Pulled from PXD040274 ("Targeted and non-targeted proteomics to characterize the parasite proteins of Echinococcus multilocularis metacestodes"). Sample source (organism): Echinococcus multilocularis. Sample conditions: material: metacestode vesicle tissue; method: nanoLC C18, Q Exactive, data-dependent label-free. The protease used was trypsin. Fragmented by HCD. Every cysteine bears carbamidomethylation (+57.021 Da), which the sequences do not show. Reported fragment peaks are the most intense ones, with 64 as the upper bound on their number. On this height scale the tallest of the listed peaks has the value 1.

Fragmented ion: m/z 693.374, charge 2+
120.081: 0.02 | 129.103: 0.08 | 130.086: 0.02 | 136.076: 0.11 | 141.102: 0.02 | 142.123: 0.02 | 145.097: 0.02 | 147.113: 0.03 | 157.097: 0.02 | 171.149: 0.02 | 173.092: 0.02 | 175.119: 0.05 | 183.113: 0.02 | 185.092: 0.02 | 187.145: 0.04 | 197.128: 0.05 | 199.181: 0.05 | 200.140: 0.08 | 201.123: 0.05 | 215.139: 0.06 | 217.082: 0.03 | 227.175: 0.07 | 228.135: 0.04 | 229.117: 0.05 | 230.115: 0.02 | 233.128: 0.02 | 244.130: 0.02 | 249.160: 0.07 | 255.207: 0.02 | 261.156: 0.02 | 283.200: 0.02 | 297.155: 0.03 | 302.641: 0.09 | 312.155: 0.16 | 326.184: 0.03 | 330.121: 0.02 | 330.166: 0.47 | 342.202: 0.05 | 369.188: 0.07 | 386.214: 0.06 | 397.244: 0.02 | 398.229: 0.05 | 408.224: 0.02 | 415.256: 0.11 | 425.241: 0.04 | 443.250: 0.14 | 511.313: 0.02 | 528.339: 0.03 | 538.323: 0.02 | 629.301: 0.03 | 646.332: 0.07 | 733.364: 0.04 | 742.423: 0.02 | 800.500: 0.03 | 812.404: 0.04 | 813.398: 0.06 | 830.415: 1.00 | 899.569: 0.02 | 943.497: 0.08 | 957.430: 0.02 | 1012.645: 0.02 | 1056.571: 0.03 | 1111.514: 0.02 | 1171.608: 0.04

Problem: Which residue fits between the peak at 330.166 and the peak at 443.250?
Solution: A difference of 113.084 is observed; it matches leucine or isoleucine (L/I), residue mass 113.084.

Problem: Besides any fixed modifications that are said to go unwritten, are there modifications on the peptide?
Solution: The answer is no.

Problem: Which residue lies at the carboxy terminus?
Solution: That is arginine (R).

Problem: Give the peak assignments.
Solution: 136.076 is immonium Y | 157.097 is PS-CO internal | 175.119 is y1+ | 185.092 is PS internal | 187.145 is a2+ | 197.128 is b2-H2O+ | 199.181 is LL-CO internal | 201.123 is DL-CO internal | 215.139 is b2+ | 217.082 is TD internal | 227.175 is LL internal | 229.117 is DL internal | 312.155 is b3-H2O+ | 330.166 is b3+ | 342.202 is DLL internal | 369.188 is y3-NH3+ | 386.214 is y3+ | 415.256 is a4+ | 425.241 is b4-H2O+ | 443.250 is b4+ | 538.323 is b5-H2O+ | 629.301 is y5-NH3+ | 646.332 is y5+ | 733.364 is y6+ | 812.404 is y7-H2O+ | 813.398 is y7-NH3+ | 830.415 is y7+ | 943.497 is y8+ | 1171.608 is y10+

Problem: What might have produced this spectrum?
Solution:
  LTDLLPSPYPNR	almost certain, 99%
Probably mixed in: TAAELVTSLVKPR (2+), giving 173.092 is b2+ | 244.130 is b3+ | 800.500 is y7+ | 899.569 is y8+ | 1012.645 is y9+